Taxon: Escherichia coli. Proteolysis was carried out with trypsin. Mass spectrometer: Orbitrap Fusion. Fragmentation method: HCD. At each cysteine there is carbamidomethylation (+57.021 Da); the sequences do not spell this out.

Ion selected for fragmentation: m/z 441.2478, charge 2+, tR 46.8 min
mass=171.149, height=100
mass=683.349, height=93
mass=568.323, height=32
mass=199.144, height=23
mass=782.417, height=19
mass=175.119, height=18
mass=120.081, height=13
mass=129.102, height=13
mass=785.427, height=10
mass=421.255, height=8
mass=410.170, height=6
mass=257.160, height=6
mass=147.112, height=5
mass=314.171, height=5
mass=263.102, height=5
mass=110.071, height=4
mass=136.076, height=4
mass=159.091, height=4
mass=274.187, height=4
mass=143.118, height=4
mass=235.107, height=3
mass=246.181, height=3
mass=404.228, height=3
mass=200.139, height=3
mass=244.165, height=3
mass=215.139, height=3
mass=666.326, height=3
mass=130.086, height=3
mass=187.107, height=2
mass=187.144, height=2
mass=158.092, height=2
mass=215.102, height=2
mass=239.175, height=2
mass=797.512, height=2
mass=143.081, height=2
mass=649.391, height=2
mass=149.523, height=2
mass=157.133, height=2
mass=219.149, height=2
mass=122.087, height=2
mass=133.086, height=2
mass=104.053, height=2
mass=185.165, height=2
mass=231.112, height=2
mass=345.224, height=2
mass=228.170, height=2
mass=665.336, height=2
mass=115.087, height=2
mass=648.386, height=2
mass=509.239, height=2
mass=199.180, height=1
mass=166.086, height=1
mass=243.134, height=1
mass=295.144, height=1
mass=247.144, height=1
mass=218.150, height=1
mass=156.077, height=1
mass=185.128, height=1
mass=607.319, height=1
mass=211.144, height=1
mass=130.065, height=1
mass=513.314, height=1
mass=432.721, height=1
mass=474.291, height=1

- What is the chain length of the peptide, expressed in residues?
  The peptide is 7 residues long.

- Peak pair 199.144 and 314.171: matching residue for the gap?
  Spacing 115.027 -> aspartate (D), residue mass 115.027.

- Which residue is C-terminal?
  The residue is arginine (R).

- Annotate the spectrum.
  175.119  y1+ +R
274.187  y2+ +V
421.255  y3+ +F
568.323  y4+ +F
683.349  y5+ +D
782.417  y6+ +V
199.144  b2+ +VV
314.171  b3+ +D
158.092  y1-NH3+
257.160  y2-NH3+
404.228  y3-NH3+
665.336  y5-H2O+
666.326  y5-NH3+
171.149  a2+
187.107  int VD-CO
215.102  int VD
219.149  int FV-CO
235.107  int DF-CO
247.144  int FV
263.102  int DF
295.144  int FF
410.170  int DFF
509.239  int VDFF
120.081  imm F

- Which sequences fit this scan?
  VVDFFVR 0.99

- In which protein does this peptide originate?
  6-phospho-beta-glucosidase BglA (bglA, Q46829), residues 153 to 159.

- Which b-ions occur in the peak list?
  b2 and b3.